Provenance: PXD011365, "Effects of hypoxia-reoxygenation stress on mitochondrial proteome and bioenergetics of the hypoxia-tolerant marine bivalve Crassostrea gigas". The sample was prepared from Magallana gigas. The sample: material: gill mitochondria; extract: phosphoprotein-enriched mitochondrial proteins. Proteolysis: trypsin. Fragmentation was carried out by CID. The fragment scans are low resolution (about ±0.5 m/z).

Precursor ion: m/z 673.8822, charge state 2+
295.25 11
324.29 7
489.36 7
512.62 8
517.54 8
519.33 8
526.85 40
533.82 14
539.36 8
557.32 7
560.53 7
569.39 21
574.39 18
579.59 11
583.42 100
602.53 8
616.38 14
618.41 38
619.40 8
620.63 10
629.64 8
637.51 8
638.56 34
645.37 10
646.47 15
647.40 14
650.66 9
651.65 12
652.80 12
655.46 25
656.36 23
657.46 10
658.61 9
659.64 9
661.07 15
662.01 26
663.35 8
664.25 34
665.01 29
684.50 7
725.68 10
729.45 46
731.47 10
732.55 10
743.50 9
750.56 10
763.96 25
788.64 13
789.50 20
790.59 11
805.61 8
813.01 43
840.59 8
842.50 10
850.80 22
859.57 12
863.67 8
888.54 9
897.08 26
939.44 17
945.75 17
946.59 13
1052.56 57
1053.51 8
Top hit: VADDSKIPILLY - 0.99
Explained intensity: 33%; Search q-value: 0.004; Protein match: 4-hydroxy-2-oxoglutarate aldolase, mitochondrial (A0A8W8J396); Location: 168-179; Taxon: Magallana gigas; Precursor neutral mass: 1345.750 Da; Order not shown by the fragments: V1-S5, P8-I9
Annotated peaks:
295.25 11 y2
324.29 7 n/a
489.36 7 n/a
512.62 8 n/a
517.54 8 n/a
519.33 8 n/a
526.85 40 b10++
533.82 14 n/a
539.36 8 n/a
557.32 7 n/a
560.53 7 n/a
569.39 21 n/a
574.39 18 n/a
579.59 11 n/a
583.42 100 b11++
602.53 8 n/a
616.38 14 b6
618.41 38 y5
619.40 8 y5 13C
620.63 10 n/a
629.64 8 n/a
637.51 8 n/a
638.56 34 n/a
645.37 10 n/a
646.47 15 n/a
647.40 14 n/a
650.66 9 n/a
651.65 12 n/a
652.80 12 n/a
655.46 25 n/a
656.36 23 n/a
657.46 10 n/a
658.61 9 n/a
659.64 9 n/a
661.07 15 n/a
662.01 26 n/a
663.35 8 n/a
664.25 34 n/a
665.01 29 n/a
684.50 7 n/a
725.68 10 n/a
729.45 46 b7
731.47 10 y6
732.55 10 n/a
743.50 9 n/a
750.56 10 n/a
763.96 25 n/a
788.64 13 n/a
789.50 20 n/a
790.59 11 n/a
805.61 8 n/a
813.01 43 n/a
840.59 8 n/a
842.50 10 n/a
850.80 22 n/a
859.57 12 y7
863.67 8 n/a
888.54 9 n/a
897.08 26 n/a
939.44 17 b9
945.75 17 n/a
946.59 13 n/a
1052.56 57 b10
1053.51 8 b10 13C